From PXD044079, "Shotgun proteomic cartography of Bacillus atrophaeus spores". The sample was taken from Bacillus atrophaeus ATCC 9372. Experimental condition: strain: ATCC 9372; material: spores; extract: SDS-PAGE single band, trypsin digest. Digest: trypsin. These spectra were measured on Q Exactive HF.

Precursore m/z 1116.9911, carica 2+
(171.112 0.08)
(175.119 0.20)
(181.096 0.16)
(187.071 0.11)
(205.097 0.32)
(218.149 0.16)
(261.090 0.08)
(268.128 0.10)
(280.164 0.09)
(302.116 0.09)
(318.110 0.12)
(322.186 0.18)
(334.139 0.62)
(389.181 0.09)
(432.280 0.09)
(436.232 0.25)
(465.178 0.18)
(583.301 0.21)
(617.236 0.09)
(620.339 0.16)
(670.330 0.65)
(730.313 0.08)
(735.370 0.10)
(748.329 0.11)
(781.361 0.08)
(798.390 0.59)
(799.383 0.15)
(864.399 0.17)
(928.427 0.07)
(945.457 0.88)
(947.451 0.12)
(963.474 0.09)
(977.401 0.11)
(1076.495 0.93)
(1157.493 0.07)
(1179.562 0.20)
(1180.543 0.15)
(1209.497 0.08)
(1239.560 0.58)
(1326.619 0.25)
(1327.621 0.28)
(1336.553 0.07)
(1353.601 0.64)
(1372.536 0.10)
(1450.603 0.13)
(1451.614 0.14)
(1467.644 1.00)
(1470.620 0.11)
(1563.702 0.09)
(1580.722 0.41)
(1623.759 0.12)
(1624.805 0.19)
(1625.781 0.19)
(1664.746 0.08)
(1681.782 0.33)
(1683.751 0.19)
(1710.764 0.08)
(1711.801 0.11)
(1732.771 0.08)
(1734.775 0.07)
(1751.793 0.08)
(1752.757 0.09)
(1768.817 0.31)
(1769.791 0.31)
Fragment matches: y1 at 175.119 | y2 at 322.186 | y3 at 436.232 | y4 at 583.301 | y5 at 670.330 | y6 at 798.390 | y7 at 945.457 | y8 at 1076.495 | y9 at 1239.560 | y10 at 1353.601 | y11 at 1467.644 | y12 at 1580.722 | y13 at 1681.782 | y14 at 1768.817 | b2 at 205.097 | b3 at 334.139 | b4 at 465.178 | b10 at 1157.493 | y6-NH3 at 781.361 | y7-NH3 at 928.427 | y12-NH3 at 1563.702 | y13-NH3 at 1664.746 | y14-NH3 at 1751.793 | b7-H2O at 748.329 | b9-NH3 at 977.401 | int. GE at 187.071 | int. EM at 261.090 | int. GEM at 318.110
Proposed peptide: FGEMSTLNNYMFQSFNFR
Probability correct: 99%
Runners-up: none
Modifications: none | Calculated monoisotopic mass: 2231.9768 Da | Intensity explained: 66% | Bond coverage: 16 of 17 | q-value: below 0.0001 | Organism: Bacillus atrophaeus | Neutral mass: 2231.968 Da